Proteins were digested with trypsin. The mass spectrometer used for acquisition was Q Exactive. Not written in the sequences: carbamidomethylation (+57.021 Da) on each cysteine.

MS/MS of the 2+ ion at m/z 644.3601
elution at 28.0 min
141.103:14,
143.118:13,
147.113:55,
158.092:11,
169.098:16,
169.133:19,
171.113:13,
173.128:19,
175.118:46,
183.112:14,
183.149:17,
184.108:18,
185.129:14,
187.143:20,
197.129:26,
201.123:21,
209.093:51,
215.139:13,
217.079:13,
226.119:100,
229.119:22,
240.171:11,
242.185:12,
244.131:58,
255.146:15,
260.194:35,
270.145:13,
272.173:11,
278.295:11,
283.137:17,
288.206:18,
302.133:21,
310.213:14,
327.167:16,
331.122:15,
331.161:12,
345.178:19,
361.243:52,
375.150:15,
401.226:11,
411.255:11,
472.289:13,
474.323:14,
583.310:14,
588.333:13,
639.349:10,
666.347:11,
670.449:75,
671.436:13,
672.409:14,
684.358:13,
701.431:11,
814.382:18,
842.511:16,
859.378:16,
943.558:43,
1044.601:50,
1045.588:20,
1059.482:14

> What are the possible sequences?
DKTGTDPVITLK
Posterior probability: 99%
Could also be: none close

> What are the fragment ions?
m/z 226.119: b2-H2O
m/z 670.449: y6
m/z 244.131: b2
m/z 147.113: y1
m/z 361.243: y3
m/z 1044.601: y10
m/z 943.558: y9
m/z 260.194: y2
m/z 197.129: internal-PV
m/z 187.143: internal-IT-CO
m/z 169.133: internal-PV-CO
m/z 345.178: b3
m/z 814.382: b8
m/z 327.167: b3-H2O
m/z 375.150: internal-TGTD
m/z 474.323: y4
m/z 310.213: internal-PVI
m/z 215.139: internal-IT
m/z 242.185: y2-H2O

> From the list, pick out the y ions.
y1, y2, y3, y4, y6, y9 and y10.

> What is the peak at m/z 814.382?
The ion at m/z 814.382 is b8, corresponding to the first 8 residues (DKTGTDPV), charge 1+.

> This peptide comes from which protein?
Small ribosomal subunit protein uS7 (rpsG, P9WH29), residues 52 to 63.